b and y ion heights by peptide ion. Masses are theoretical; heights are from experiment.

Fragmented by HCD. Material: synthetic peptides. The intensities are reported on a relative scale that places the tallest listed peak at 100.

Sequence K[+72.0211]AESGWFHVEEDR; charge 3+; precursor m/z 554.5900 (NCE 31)
175.119	100	y1+
272.160	49	b2+
290.146	23	y2+
392.683	14	y6++
439.706	4	b7++
466.217	11	y7++
545.257	4	b5+
548.231	36	y4+
559.257	7	y8++
587.767	12	y9++
622.291	2	b10++
631.283	16	y10++
647.299	28	y5+
686.812	14	b11++
695.805	35	y11++
731.323	47	y12++
731.336	47	b6+
784.358	38	y6+
878.404	11	b7+
931.427	20	y7+

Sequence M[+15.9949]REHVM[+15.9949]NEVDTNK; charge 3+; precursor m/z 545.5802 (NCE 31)
147.113	86	y1+
239.119	1	y4++
261.156	33	y2+
285.626	24	b4++
304.144	12	b2+
335.160	37	b5++
362.203	82	y3+
408.678	19	b6++
477.230	34	y4+
483.713	15	y8++
530.221	100	b8++
570.245	95	b4+
576.299	33	y5+
579.755	21	b9++
601.777	4	y10++
637.269	45	b10++
666.298	11	y11++
669.314	28	b5+
705.341	2	y6+
744.814	11	b12++
819.384	21	y7+
966.420	10	y8+
1059.435	4	b8+

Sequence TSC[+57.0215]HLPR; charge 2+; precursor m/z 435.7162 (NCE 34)
175.119	100	y1+
189.087	5	b2+
261.661	5	y4++
272.172	10	y2+
385.256	19	y3+
522.315	9	y4+

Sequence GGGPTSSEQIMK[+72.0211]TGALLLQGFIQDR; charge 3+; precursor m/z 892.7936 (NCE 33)
175.119	41	y1+
266.148	2	y4++
269.124	2	b4+
290.146	10	y2+
368.193	2	y6++
370.172	7	b5+
418.204	20	y3+
432.222	2	y7++
457.204	12	b6+
531.289	18	y4+
544.236	2	b7+
623.293	6	b12++
673.279	4	b8+
673.816	8	b13++
678.357	18	y5+
702.327	9	b14++
735.378	100	y6+
737.846	10	b15++
794.388	4	b16++
801.337	9	b9+
863.437	75	y7+
914.421	22	b10+
976.521	82	y8+
1045.462	20	b11+
1089.605	50	y9+
1202.689	16	y10+
1245.578	9	b12+
1273.726	6	y11+
1330.748	11	y12+
1346.626	3	b13+
1403.647	3	b14+
1431.795	10	y13+
1474.684	13	b15+
1587.768	5	b16+

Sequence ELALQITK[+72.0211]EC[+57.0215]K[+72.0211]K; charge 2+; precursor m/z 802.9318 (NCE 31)
147.113	34	y1+
243.134	54	b2+
314.171	100	b3+
347.229	17	y2+
427.255	9	b4+
555.314	12	b5+
589.808	6	y8++
629.821	1	b10++
668.398	6	b6+
681.869	1	y10++
769.445	3	b7+
937.466	3	y6+
1098.604	1	b9+

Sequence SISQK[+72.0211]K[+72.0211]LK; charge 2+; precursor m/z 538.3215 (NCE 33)
147.113	16	y1+
201.123	15	b2+
260.197	15	y2+
288.155	31	b3+
416.214	12	b4+
494.806	9	y7++
788.488	100	y5+
816.446	2	b6+
988.604	2	y7+

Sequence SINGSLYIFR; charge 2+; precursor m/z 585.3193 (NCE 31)
175.119	28	y1+
201.123	39	b2+
315.166	9	b3+
322.187	12	y2+
372.188	4	b4+
435.271	14	y3+
459.220	1	b5+
572.304	3	b6+
598.335	27	y4+
711.419	19	y5+
798.451	12	y6+
855.472	37	y7+
969.515	100	y8+
1082.599	1	y9+

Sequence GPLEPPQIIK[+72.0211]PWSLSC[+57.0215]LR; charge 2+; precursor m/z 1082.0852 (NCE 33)
155.081	61	b2+
175.119	100	y1+
268.166	42	b3+
288.203	18	y2+
397.208	15	b4+

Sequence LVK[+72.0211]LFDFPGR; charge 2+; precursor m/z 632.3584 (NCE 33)
175.119	20	y1+
213.160	60	b2+
329.193	23	y3+
413.276	37	b3+
476.262	56	y4+
526.282	4	y8++
591.289	19	y5+
738.357	71	y6+
851.441	73	y7+
1051.557	100	y8+

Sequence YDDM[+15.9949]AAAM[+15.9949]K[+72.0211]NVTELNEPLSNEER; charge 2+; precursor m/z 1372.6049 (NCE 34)
175.119	30	y1+
304.162	25	y2+
634.279	24	y5+
844.416	100	y7+
1087.501	65	y9+
1200.585	43	y10+
1329.628	27	y11+
1430.676	58	y12+
1529.744	42	y13+
1643.787	27	y14+
1843.903	25	y15+